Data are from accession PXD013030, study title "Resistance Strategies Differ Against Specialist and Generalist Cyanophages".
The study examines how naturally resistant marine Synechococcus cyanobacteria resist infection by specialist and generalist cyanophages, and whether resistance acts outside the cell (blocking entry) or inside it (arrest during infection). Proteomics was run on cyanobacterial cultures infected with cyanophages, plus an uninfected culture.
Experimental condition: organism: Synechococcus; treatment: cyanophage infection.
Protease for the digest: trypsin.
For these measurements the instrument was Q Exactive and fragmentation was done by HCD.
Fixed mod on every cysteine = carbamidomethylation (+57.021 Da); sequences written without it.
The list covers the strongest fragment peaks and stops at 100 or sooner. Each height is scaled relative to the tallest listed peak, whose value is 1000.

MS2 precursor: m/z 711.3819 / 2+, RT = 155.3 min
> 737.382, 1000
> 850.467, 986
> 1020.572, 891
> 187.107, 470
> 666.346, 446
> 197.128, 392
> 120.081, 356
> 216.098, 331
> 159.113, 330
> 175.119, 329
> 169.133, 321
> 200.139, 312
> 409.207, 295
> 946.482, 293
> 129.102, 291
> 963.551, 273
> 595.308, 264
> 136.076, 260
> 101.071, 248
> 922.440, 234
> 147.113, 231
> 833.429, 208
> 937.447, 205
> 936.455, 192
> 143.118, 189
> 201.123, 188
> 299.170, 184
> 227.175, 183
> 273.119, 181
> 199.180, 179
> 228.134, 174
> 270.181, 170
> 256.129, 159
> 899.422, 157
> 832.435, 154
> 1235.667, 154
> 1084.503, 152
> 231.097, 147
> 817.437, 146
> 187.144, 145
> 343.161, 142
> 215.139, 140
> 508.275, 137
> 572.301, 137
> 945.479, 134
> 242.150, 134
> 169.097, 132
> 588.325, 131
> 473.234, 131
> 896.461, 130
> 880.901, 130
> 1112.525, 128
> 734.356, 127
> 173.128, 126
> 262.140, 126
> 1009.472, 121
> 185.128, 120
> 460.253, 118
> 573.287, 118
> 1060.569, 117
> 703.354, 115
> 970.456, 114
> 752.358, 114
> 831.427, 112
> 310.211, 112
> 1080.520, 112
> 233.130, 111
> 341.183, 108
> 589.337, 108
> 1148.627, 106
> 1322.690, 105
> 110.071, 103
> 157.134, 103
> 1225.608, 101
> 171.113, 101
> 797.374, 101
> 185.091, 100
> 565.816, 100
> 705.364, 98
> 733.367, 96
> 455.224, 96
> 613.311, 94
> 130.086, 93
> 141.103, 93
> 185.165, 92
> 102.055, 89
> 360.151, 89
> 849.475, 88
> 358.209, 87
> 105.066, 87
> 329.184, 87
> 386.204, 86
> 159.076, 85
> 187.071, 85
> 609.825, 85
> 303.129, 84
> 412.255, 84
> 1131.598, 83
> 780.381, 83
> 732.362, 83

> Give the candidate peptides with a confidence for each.
VSSQGLIAASVFDK
Estimated probability: 99%

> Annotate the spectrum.
* 147.113 = y1
* 262.140 = y2
* 409.207 = y3
* 508.275 = y4
* 595.308 = y5
* 666.346 = y6
* 737.382 = y7
* 850.467 = y8
* 963.551 = y9
* 1020.572 = y10
* 1148.627 = y11
* 1235.667 = y12
* 1322.690 = y13
* 187.107 = b2
* 572.301 = b6
* 129.102 = y1-H2O
* 130.086 = y1-NH3
* 1131.598 = y11-NH3
* 565.816 = y11-H2O 2+
* 609.825 = y12-NH3 2+
* 169.097 = b2-H2O
* 256.129 = b3-H2O
* 159.113 = a2
* 273.119 = internal SQG
* 299.170 = internal QGL
* 303.129 = internal SSQ
* 329.184 = internal AASV
* 360.151 = internal SSQG
* 386.204 = internal SQGL
* 412.255 = internal QGLI
* 101.071 = immonium Q
* 120.081 = immonium F

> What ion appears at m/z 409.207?
The ion y3 gives the peak at m/z 409.207; it corresponds to the last 3 residues (FDK), charge 1+.

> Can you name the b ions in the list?
b2 and b6.

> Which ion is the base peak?
The annotation at m/z 737.382 is y7, which stands for the last 7 residues (AASVFDK), charge 1+.